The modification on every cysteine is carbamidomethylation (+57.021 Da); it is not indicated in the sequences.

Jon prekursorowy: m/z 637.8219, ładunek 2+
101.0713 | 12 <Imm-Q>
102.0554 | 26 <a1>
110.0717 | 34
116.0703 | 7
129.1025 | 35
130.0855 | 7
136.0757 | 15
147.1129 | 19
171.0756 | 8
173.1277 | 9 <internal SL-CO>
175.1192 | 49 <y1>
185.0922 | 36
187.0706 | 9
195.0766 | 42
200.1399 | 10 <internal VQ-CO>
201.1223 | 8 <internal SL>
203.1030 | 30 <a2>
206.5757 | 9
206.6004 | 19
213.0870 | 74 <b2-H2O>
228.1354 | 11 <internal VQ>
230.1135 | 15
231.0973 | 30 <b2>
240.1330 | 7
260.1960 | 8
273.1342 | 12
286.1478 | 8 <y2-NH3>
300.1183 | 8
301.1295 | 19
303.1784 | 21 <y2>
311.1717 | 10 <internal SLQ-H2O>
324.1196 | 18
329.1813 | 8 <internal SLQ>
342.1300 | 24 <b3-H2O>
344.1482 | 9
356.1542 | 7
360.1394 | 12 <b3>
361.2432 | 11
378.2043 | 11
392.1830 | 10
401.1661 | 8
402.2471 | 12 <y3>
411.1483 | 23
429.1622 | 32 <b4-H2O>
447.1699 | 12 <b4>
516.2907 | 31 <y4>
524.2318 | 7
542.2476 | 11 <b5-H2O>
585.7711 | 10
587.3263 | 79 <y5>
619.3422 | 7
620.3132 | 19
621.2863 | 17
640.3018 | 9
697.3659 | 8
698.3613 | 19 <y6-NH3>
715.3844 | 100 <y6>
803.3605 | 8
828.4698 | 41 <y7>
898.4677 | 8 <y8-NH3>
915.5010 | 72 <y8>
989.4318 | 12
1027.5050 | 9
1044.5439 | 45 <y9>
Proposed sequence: [Acetyl]-STESLQANVQR, almost certain, 99%
Precursor error: +2.4 ppm; Matched intensity: 61%; Bond coverage: 9 of 10; From protein: Large ribosomal subunit protein eL13 (RPL13, P26373); Position in protein: 106-116; Protein's organism: Homo sapiens; Neutral mass: 1273.629 Da; Order not shown by the fragments: S1-T2

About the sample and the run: Source species: Homo sapiens. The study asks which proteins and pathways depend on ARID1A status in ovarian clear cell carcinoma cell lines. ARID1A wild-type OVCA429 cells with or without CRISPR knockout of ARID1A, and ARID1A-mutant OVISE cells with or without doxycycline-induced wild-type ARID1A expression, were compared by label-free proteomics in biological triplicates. Recorded for this sample: strain: OVISE; material: cultured cells; genotype: ARID1A mutant with tet-inducible wild-type ARID1A; treatment: doxycycline (ARID1A induction); dose: 1 µg/ml; time: 96 h; medium: RPMI 1640 with 10% fetal calf serum. The peptides come from proteins digested with trypsin. Fragmentation by HCD.